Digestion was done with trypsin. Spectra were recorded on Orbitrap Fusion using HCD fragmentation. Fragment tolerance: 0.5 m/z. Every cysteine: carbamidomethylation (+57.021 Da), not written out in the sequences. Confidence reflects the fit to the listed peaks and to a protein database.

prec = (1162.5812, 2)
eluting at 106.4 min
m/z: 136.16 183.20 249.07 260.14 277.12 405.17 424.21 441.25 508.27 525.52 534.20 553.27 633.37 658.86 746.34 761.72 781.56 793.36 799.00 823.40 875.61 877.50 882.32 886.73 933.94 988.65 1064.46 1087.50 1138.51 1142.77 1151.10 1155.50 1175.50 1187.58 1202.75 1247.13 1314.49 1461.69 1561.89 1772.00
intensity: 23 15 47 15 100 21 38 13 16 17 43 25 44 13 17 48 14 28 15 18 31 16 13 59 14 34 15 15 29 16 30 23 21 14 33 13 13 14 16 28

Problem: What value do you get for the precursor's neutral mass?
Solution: It is 2323.148 Da, since (m/z − 1.00728) × 2 gives that value.

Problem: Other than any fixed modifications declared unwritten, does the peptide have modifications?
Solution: Negative.

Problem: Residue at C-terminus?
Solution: R, arginine.

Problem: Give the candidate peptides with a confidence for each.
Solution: LYFEPLTEEDVLEIVETER, probability 0.99

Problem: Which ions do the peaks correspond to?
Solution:
b2 277.12
y15++ 886.73
a2 249.07
y5 633.37
y4 534.20
b3 424.21
y8 988.65
y10 1202.75
y7 875.61
y15 1772.00
b4 553.27
immonium Y 136.16
y3 405.17
y6 746.34
y15-H2O++ 877.50
y13 1561.89
y9 1087.50
b2-NH3 260.14
y13++ 781.56

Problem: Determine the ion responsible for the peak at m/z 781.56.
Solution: The peak at m/z 781.56 belongs to y13++, i.e. the last 13 residues (TEEDVLEIVETER), charge 2+.

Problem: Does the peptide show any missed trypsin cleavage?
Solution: No missed cleavages.

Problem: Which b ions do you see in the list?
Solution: b2, b3 and b4.

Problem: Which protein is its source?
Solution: Carbamoyl phosphate synthase large chain (carB, A0AAX3WIG1), residues 676 to 694; it is shared, with other genes numbering 1.